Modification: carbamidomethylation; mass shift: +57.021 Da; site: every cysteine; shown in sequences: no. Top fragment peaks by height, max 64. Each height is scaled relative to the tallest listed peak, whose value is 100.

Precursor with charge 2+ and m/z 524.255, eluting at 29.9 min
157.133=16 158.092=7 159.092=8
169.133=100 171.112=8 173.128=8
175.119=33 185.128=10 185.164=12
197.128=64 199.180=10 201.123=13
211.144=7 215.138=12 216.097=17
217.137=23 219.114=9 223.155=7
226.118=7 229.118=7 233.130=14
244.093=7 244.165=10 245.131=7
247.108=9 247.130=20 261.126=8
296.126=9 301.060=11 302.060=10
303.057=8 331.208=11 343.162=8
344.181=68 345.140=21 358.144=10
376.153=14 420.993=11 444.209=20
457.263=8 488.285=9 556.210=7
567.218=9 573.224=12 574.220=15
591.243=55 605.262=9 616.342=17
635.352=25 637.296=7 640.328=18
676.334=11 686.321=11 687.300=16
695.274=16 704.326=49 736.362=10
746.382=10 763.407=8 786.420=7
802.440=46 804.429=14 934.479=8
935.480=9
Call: TNEVM[Oxidation]IPVE
Confidence in the match: 99%
Modified residues: oxidation on M5
Monoisotopic mass: 1046.4954 Da
Matched intensity: 35%
Backbone bonds with an ion: 6 of 8
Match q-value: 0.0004
Peak labels: b2 (216.10); y2-H2O (229.12); y2 (247.13); internal NEV (343.16); y3 (344.18); b3 (345.14); internal EVM[Oxidation]-H2O (358.14); internal EVM[Oxidation] (376.15); b4 (444.21); y4 (457.26); b5-NH3 (574.22); b5 (591.24); b6-CH4SO (640.33); a6 (676.33); b6-H2O (686.32); b6-NH3 (687.30); b6 (704.33)

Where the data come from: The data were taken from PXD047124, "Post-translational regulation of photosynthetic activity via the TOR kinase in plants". The material is from Nicotiana benthamiana. The sample: material: leaf; treatment: biotin labelling; time: 30 min; extract: streptavidin enrichment of biotinylated proteins. The digestion used trypsin. Fragmentation was carried out by HCD, with Q Exactive as the instrument.